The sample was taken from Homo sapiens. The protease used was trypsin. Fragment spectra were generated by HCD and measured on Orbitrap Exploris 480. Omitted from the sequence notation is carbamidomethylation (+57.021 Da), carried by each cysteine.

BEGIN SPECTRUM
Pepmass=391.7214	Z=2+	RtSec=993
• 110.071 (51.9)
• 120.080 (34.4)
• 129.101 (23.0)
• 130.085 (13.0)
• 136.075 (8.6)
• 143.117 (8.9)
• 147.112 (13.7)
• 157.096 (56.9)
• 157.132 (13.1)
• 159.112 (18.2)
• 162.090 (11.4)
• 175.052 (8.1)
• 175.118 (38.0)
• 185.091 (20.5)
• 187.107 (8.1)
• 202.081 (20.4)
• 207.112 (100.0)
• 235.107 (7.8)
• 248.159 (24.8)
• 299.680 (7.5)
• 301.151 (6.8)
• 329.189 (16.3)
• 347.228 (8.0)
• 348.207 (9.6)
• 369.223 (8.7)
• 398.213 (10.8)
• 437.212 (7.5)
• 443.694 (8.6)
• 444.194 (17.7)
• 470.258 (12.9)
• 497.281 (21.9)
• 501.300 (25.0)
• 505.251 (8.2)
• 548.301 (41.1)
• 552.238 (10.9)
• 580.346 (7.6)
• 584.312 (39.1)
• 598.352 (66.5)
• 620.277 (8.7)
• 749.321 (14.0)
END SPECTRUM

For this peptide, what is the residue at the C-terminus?
K (lysine).

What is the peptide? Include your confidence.
SPPPGLSK (0.98)

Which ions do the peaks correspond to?
129.101 is y1-18 | 130.085 is y1-17 | 147.112 is y1 | 157.096 is a2 | 185.091 is b2 | 299.680 is y6(2+) | 347.228 is y3 | 348.207 is y7(2+) | 501.300 is y5 | 580.346 is y6-18 | 598.352 is y6